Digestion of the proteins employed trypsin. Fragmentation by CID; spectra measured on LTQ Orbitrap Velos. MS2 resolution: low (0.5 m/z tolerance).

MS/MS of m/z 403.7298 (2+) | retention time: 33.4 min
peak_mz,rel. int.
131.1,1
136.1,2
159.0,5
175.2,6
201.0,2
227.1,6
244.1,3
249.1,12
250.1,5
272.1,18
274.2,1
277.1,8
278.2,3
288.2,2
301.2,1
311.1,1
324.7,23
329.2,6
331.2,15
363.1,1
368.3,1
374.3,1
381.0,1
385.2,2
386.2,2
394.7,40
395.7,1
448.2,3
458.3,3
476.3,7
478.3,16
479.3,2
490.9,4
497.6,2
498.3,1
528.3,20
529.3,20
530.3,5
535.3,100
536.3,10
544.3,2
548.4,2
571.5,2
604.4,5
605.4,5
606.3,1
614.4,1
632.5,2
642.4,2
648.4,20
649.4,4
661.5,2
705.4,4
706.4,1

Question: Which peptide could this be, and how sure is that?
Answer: TGIGFGVR
Conf.: 0.99

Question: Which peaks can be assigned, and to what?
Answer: y(1) = 175.2 | y(3) = 331.2 | y(4) = 478.3 | y(5) = 535.3 | y(6) = 648.4 | y(6)^2+ = 324.7 | y(7) = 705.4 | b(2) = 159.0 | b(3) = 272.1 | b(4) = 329.2 | b(5) = 476.3 | b(7) = 632.5 | b(5)-18 = 458.3 | a(3) = 244.1 | a(7) = 604.4 | precursor-18^2+ = 394.7 | y(4) iso1 = 479.3 | y(5) iso1 = 536.3 | y(6) iso1 = 649.4 | y(7) iso1 = 706.4

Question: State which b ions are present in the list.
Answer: b2, b3, b4, b5 and b7.

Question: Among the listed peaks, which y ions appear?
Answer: y1, y3, y4, y5, y6 and y7.

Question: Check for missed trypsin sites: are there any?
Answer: Zero missed sites.